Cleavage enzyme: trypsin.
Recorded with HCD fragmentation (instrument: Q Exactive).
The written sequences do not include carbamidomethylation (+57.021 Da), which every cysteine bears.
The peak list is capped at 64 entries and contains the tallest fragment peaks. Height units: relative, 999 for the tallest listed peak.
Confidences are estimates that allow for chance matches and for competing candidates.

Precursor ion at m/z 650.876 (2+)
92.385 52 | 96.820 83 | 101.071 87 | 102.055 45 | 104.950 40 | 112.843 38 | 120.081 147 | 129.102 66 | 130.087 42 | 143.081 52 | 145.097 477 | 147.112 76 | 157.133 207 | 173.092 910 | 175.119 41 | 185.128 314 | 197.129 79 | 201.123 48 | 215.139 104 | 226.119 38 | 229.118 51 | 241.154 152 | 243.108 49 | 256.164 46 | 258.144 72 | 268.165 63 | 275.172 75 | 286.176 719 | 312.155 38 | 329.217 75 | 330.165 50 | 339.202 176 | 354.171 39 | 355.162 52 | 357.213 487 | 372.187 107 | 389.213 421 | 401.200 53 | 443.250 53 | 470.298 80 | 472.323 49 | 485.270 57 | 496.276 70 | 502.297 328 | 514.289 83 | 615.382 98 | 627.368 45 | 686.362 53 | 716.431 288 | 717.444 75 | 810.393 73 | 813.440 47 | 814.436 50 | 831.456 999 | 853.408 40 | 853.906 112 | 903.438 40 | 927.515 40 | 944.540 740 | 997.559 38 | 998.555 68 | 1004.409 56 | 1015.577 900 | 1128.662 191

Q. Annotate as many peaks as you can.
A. 147.112: y_1 +K, 275.172: y_2 +Q, 389.213: y_3 +N, 502.297: y_4 +L, 615.382: y_5 +I, 716.431: y_6 +T, 831.456: y_7 +D, 944.540: y_8 +I, 1015.577: y_9 +A, 1128.662: y_10 +I, 173.092: b_2 +TA, 286.176: b_3 +I, 357.213: b_4 +A, 470.298: b_5 +I, 129.102: y_1-H2O, 130.087: y_1-NH3, 258.144: y_2-NH3, 372.187: y_3-NH3, 485.270: y_4-NH3, 813.440: y_7-H2O, 814.436: y_7-NH3, 927.515: y_8-NH3, 997.559: y_9-H2O, 998.555: y_9-NH3, 268.165: b_3-H2O, 339.202: b_4-H2O, 145.097: a_2, 329.217: a_4, 157.133: internal AI-CO, 185.128: internal AI, 197.129: internal TI-H2O, 201.123: internal ID-CO, 215.139: internal TI, 229.118: internal ID, 243.108: internal NQ, 256.164: internal AIA, 312.155: internal IDT-H2O, 330.165: internal IDT, 401.200: internal AIDT, 443.250: internal IDTI, 101.071: immonium Q

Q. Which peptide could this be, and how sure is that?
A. TAIAIDTILNQK (99%)

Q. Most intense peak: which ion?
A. The ion y_7 gives the peak at m/z 831.456; it corresponds to the last 7 residues (DTILNQK), charge 1+.

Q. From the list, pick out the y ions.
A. y1, y2, y3, y4, y5, y6, y7, y8, y9 and y10.